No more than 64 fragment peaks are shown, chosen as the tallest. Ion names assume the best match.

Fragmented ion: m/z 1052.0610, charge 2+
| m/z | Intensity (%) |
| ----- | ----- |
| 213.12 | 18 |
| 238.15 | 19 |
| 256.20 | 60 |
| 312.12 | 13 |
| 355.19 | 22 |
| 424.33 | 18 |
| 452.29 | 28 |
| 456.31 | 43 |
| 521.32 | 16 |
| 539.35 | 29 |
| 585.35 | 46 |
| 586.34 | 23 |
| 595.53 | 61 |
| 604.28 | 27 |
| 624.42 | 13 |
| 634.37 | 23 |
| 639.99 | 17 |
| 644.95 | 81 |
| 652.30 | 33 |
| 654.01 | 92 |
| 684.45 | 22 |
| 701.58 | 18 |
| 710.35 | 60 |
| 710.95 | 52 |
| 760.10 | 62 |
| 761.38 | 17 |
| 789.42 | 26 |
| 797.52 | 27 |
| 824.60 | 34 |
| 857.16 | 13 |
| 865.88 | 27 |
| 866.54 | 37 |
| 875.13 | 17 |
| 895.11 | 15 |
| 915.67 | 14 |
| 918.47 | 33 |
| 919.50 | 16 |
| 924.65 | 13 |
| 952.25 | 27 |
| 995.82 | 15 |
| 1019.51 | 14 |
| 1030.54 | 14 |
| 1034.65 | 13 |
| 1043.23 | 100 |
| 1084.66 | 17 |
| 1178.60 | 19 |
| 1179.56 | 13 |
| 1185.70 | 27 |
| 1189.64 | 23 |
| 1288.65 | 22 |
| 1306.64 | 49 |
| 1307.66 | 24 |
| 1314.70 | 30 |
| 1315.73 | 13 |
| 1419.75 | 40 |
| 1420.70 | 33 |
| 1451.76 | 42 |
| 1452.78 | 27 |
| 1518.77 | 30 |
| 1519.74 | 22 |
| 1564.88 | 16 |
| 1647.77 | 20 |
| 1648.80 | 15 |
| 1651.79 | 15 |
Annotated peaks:
256.20	y2
355.19	y3
456.31	y4
585.35	y5
684.45	y6
797.52	y7
1084.66	y10
1185.70	y11
1314.70	y12
1451.76	y13
1564.88	y14
1651.79	y15
895.11	y16²⁺
952.25	y18²⁺
995.82	y19²⁺
452.29	b5
539.35	b6
652.30	b7
789.42	b8
918.47	b9
1019.51	b10
604.28	b12²⁺
1306.64	b13
654.01	b13²⁺
1419.75	b14
710.35	b14²⁺
1518.77	b15
760.10	b15²⁺
1647.77	b16
824.60	b16²⁺
875.13	b17²⁺
924.65	b18²⁺
238.15	y2-H2O
521.32	b6-H2O
634.37	b7-H2O
1189.64	b12-H2O
1288.65	b13-H2O
424.33	a5
624.42	a7
761.38	a8
1043.23	prec-H2O²⁺
586.34	y5 13C
919.50	b9 13C
1307.66	b13 13C
1315.73	y12 13C
1420.70	b14 13C
1452.78	y13 13C
1519.74	b15 13C
1648.80	b16 13C
Top hit: LSGGHSLHETSTVLVETVTK[Label:13C(6)15N(2)]
Estimated confidence: 0.99
Error: -1.2 ppm; Protein match: Filamin-C (FLNC, Q14315); Position in protein: 2597-2616; Organism: Homo sapiens; Neutral mass: 2102.107 Da

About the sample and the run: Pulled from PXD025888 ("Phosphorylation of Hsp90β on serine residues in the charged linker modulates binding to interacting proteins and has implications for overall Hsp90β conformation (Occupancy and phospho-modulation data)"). Sample origin: Homo sapiens. Instrument: Orbitrap Fusion. Low-resolution MS/MS; allow 0.5 m/z on fragment masses.